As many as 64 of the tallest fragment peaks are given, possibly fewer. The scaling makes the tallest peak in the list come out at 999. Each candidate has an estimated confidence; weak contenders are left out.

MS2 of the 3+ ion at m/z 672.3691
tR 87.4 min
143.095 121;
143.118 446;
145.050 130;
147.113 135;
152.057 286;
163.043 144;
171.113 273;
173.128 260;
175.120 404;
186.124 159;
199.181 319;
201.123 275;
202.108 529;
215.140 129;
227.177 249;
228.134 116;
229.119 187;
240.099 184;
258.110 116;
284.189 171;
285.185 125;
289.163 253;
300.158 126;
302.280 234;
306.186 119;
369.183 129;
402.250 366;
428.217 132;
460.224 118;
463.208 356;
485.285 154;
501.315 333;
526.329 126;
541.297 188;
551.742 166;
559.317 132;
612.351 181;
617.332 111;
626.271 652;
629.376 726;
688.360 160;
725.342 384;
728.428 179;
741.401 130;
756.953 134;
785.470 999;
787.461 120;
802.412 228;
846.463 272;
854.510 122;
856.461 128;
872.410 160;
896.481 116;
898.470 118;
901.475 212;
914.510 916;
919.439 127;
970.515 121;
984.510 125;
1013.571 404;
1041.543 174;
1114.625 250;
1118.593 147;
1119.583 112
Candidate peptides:
* AVEQLFNVTVEGVQVLNR: 99%
Modified residues: none
Elemental formula: C89H147N25O28
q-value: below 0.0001
Neutral mass: 2014.085 Da
Stretches of unproven order: A1-V2
Ion assignments: 143.118: a2; 171.113: b2; 173.128: VT-CO internal; 175.120: y1; 201.123: VT internal; 228.134: VQ internal; 229.119: VE internal; 240.099: EQ-H2O internal; 258.110: EQ internal; 289.163: y2; 300.158: b3; 402.250: y3; 428.217: b4; 501.315: y4; 541.297: b5; 612.351: y5-NH3; 629.376: y5; 688.360: b6; 728.428: y6; 785.470: y7; 802.412: b7; 896.481: y8-H2O; 901.475: b8; 914.510: y8; 984.510: b9-H2O; 1013.571: y9; 1114.625: y10

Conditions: The peptides result from digestion with trypsin. Acquisition details: instrument Q Exactive HF-X, fragmentation HCD.